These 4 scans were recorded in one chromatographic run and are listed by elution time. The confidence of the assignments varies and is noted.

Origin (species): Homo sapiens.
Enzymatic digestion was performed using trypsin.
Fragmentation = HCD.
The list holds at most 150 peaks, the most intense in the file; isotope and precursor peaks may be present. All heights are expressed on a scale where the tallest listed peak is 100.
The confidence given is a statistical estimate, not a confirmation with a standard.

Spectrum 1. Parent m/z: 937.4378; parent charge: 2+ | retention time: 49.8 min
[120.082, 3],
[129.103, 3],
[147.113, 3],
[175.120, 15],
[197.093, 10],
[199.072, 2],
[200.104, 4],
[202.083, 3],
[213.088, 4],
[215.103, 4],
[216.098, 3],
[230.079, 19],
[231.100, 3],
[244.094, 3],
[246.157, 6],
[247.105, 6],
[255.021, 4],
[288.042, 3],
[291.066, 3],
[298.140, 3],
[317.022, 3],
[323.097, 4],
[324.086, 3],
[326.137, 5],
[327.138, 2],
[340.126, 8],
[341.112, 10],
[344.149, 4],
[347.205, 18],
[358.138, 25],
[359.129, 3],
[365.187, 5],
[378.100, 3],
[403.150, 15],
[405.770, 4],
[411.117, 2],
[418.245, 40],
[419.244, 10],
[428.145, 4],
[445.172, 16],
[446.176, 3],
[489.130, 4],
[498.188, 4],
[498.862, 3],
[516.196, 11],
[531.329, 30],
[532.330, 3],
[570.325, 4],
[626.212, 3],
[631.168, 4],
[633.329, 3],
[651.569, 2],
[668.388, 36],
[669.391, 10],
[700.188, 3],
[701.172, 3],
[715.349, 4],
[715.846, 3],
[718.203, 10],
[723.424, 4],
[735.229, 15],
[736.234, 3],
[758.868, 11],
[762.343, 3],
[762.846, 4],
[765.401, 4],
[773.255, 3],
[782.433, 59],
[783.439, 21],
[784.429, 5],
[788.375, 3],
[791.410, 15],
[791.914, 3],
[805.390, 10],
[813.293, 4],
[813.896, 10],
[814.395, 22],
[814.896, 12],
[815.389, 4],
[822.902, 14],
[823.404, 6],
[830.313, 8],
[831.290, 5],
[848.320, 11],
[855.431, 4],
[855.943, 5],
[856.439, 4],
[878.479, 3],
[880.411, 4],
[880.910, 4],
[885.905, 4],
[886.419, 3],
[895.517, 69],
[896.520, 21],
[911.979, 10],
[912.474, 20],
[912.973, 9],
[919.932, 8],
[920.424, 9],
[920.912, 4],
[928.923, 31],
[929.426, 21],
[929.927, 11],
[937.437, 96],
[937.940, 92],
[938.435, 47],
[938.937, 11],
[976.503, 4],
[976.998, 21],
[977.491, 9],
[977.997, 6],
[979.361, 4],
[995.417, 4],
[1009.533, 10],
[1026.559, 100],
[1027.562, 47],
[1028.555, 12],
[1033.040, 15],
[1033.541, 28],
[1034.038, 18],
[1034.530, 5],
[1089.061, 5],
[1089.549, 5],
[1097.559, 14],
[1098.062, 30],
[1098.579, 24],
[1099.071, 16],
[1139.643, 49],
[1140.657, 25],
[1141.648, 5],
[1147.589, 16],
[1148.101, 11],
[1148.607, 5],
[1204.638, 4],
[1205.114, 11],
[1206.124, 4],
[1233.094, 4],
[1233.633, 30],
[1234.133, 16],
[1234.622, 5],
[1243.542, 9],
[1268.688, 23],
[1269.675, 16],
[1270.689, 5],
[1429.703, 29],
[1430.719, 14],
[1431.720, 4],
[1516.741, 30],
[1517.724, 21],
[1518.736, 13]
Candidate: NDQ(deam)SC(cam)EIMLNHLATAR [very high, 99%]
Molecular formula: C75H124N24O28S2
Organism: Homo sapiens
Assigned peaks: y1 at 175.120 | y2 at 246.157 | y3 at 347.205 | y4 at 418.245 | y5 at 531.329 | y6 at 668.388 | y7 at 782.433 | y8 at 895.517 | y9 at 1026.559 | y10 at 1139.643 | y10(2+) at 570.325 | y11 at 1268.688 | y14(2+) at 822.902 | y15(2+) at 880.411 | b2 at 230.079 | b6 at 735.229 | b7 at 848.320 | b8 at 979.361 | y7-NH3 at 765.401 | y9-NH3 at 1009.533 | y14-H2O(2+) at 813.896 | y14-NH3(2+) at 814.395 | b3-H2O at 341.112 | b4-H2O at 428.145 | b6-NH3 at 718.203 | b7-NH3 at 831.290 | a2 at 202.083 | precursor-NH3(2+) at 928.923 | precursor(2+) at 937.437 | y4 isotope at 419.244 | y5 isotope at 532.330 | y6 isotope at 669.391 | b6 isotope at 736.234 | y7 isotope at 783.439 | y14-NH3(2+) isotope at 814.896 | y14(2+) isotope at 823.404 | y15(2+) isotope at 880.910 | y8 isotope at 896.520 | precursor-NH3(2+) isotope at 929.426 | precursor-NH3(2+) 2nd isotope at 929.927 | precursor(2+) isotope at 937.940 | precursor(2+) 2nd isotope at 938.435 | precursor(2+) 3rd isotope at 938.937 | y9 isotope at 1027.562 | y10 isotope at 1140.657

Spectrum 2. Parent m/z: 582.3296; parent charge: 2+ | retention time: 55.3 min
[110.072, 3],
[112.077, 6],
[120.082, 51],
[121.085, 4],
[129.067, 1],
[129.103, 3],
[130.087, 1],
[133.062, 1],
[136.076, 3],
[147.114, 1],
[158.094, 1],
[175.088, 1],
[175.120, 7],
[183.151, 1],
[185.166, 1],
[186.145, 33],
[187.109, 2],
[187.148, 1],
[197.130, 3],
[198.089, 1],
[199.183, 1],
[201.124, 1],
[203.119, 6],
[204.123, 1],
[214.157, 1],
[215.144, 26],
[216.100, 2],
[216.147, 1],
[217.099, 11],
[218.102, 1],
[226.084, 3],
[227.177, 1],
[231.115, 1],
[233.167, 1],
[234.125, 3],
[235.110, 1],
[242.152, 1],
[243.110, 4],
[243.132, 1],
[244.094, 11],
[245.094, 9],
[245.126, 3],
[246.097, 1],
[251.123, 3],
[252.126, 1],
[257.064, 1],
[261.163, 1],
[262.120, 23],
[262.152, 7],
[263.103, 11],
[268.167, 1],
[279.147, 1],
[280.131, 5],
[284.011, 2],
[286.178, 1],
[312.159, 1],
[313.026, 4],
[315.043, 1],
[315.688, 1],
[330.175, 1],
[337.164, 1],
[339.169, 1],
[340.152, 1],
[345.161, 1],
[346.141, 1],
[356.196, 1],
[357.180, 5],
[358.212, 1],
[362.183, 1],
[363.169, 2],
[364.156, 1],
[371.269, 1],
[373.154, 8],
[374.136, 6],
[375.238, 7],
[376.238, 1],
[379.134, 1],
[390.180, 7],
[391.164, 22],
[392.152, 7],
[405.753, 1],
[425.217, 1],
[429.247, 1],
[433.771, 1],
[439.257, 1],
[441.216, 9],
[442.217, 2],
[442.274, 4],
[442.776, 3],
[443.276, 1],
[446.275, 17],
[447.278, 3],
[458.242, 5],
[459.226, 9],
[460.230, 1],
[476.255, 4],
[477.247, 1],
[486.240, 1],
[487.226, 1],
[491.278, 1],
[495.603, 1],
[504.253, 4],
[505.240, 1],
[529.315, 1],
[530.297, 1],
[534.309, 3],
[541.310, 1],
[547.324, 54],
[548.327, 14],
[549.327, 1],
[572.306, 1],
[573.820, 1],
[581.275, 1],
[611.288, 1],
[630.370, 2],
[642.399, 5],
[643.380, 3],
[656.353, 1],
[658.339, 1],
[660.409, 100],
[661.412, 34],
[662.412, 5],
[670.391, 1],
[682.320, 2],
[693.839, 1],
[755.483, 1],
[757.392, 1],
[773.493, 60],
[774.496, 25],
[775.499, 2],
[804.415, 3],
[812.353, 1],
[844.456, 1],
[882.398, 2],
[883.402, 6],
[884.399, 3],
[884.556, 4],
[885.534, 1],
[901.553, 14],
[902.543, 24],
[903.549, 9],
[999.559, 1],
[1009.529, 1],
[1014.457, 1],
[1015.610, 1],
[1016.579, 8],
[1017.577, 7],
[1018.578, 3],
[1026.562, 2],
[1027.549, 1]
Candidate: FNQ(deam)ILTALSR [moderate, 75%]; alternatively FN(deam)QILTALSR [very low, 20%]
Organism: Homo sapiens
Assigned peaks (first sequence): y1 at 175.120 | y2 at 262.152 | y3 at 375.238 | y4 at 446.275 | y5 at 547.324 | y6 at 660.409 | y7 at 773.493 | y8 at 902.543 | y9 at 1016.579 | b2 at 262.120 | b3 at 391.164 | b4 at 504.253 | y1-NH3 at 158.094 | y2-NH3 at 245.126 | y3-NH3 at 358.212 | y4-NH3 at 429.247 | y5-H2O at 529.315 | y5-NH3 at 530.297 | y6-H2O at 642.399 | y6-NH3 at 643.380 | y7-H2O at 755.483 | y9-NH3 at 999.559 | b2-NH3 at 245.094 | b3-H2O at 373.154 | b3-NH3 at 374.136 | b4-H2O at 486.240 | b4-NH3 at 487.226 | a2 at 234.125 | a3 at 363.169 | a4 at 476.255 | precursor-NH3(2+) at 573.820 | int. IL-CO at 199.183 | int. LS at 201.124 | int. NQ(deam)-CO at 216.100 | int. IL at 227.177 | int. NQ(deam) at 244.094 | int. LTA-H2O at 268.167 | int. LTA at 286.178 | int. NQ(deam)I at 357.180 | imm F at 120.082 | imm F isotope at 121.085 | b2-NH3 isotope at 246.097 | y4 isotope at 447.278 | y5 isotope at 548.327 | y5 2nd isotope at 549.327 | y6 isotope at 661.412 | y6 2nd isotope at 662.412 | y7 isotope at 774.496 | y7 2nd isotope at 775.499 | y8 isotope at 903.549 | y9 isotope at 1017.577 | y9 2nd isotope at 1018.578

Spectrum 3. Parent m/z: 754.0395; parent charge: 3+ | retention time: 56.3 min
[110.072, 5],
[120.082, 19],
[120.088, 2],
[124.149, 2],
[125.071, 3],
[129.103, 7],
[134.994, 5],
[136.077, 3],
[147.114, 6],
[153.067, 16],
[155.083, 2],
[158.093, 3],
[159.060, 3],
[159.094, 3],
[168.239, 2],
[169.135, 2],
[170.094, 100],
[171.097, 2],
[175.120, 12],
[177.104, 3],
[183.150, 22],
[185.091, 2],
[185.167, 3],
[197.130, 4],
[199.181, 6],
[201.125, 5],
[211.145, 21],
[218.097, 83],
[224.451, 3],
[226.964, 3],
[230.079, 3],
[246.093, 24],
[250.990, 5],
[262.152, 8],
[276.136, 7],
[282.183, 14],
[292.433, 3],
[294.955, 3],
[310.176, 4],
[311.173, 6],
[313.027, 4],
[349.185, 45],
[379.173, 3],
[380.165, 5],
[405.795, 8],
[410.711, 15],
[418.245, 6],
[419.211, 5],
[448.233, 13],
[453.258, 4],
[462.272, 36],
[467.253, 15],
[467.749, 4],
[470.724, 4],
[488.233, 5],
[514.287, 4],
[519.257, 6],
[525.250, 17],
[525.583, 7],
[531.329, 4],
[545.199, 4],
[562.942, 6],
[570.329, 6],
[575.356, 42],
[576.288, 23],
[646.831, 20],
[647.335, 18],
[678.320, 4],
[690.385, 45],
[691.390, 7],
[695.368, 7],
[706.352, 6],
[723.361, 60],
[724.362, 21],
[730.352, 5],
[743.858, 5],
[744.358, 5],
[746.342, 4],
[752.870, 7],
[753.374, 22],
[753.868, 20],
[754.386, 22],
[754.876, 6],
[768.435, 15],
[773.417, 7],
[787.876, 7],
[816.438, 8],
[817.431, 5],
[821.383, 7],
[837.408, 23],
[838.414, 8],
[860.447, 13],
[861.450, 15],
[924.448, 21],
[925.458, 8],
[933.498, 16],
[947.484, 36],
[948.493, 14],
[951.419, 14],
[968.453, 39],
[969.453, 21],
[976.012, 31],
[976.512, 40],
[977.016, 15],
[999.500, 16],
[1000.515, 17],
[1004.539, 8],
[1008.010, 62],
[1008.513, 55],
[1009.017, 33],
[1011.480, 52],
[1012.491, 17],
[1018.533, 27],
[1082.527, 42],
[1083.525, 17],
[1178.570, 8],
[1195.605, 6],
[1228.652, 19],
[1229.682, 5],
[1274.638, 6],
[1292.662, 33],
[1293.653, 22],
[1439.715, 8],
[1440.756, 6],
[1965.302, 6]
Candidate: NMPVNHQFPLASSM(ox)DLLSSR [very high, 99%]
Molecular formula: C96H154N28O31S2
Organism: Homo sapiens
Assigned peaks: y1 at 175.120 | y2 at 262.152 | y3 at 349.185 | y4 at 462.272 | y5 at 575.356 | y6 at 690.385 | y7 at 837.408 | y7(2+) at 419.211 | y8 at 924.448 | y9 at 1011.480 | y10 at 1082.527 | y11 at 1195.605 | y12 at 1292.662 | y12(2+) at 646.831 | y13 at 1439.715 | y18(2+) at 1008.010 | b2 at 246.093 | b7 at 821.383 | b8 at 968.453 | b10 at 1178.570 | y1-NH3 at 158.093 | y7-CH4SO at 773.417 | y8-CH4SO at 860.447 | y9-CH4SO at 947.484 | y12-H2O at 1274.638 | y18-CH4SO(2+) at 976.012 | y18-NH3(2+) at 999.500 | b8-NH3 at 951.419 | a2 at 218.097 | int. PV-CO at 169.135 | int. PL-CO at 183.150 | int. PV at 197.130 | int. LS at 201.125 | int. PL at 211.145 | int. QF at 276.136 | int. PLA at 282.183 | int. PVN at 311.173 | int. PVNH at 448.233 | int. PVNHQ at 576.288 | int. PVNHQF at 723.361 | imm H at 110.072 | imm F at 120.082 | y12(2+) isotope at 647.335 | y6 isotope at 691.390 | int. PVNHQF isotope at 724.362 | y7 isotope at 838.414 | y8-CH4SO isotope at 861.450 | y8 isotope at 925.458 | y9-CH4SO isotope at 948.493 | b8 isotope at 969.453 | y18-CH4SO(2+) isotope at 976.512 | y18-CH4SO(2+) 2nd isotope at 977.016 | y18(2+) isotope at 1008.513 | y18(2+) 2nd isotope at 1009.017 | y9 isotope at 1012.491 | y10 isotope at 1083.525

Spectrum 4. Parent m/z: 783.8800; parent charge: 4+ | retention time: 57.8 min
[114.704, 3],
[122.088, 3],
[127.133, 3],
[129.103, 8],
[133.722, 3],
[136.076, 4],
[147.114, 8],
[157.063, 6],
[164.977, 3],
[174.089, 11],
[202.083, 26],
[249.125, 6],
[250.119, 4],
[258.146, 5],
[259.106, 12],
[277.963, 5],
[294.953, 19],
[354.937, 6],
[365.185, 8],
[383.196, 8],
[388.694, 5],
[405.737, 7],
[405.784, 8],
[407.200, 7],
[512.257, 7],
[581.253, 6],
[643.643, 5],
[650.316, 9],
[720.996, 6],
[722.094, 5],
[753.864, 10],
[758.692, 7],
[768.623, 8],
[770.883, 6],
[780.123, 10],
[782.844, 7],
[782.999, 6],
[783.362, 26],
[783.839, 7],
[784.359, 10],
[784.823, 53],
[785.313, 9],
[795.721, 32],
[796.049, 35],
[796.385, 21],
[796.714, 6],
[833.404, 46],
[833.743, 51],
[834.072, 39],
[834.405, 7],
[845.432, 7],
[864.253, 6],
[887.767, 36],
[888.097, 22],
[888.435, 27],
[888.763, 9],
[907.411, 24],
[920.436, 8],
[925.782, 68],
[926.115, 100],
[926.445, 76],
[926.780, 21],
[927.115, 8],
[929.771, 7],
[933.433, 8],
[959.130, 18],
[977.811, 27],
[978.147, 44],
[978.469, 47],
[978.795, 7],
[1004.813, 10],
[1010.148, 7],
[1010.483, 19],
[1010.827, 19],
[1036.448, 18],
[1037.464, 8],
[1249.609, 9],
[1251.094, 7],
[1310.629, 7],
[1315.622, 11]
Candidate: NSGVNYLILDDDDRERPWEPAAAQMEK [high, 90%]
Molecular formula: C134H206N38O47S
Organism: Homo sapiens
Assigned peaks: y1 at 147.114 | y3 at 407.200 | y8 at 845.432 | y16(3+) at 643.643 | y21(2+) at 1249.609 | y21(3+) at 833.404 | y22(3+) at 887.767 | y23(3+) at 925.782 | y25(3+) at 977.811 | b2 at 202.083 | b3 at 259.106 | b20(3+) at 795.721 | y1-H2O at 129.103 | y2-H2O at 258.146 | b17-NH3(2+) at 978.469 | a2 at 174.089 | imm Y at 136.076 | b20(3+) isotope at 796.049 | b20(3+) 2nd isotope at 796.385 | b20(3+) 3rd isotope at 796.714 | y21(3+) isotope at 833.743 | y21(3+) 2nd isotope at 834.072 | y21(3+) 3rd isotope at 834.405 | y22(3+) isotope at 888.097 | y22(3+) 2nd isotope at 888.435 | y22(3+) 3rd isotope at 888.763 | y23(3+) isotope at 926.115 | y23(3+) 2nd isotope at 926.445 | y23(3+) 3rd isotope at 926.780 | y25(3+) isotope at 978.147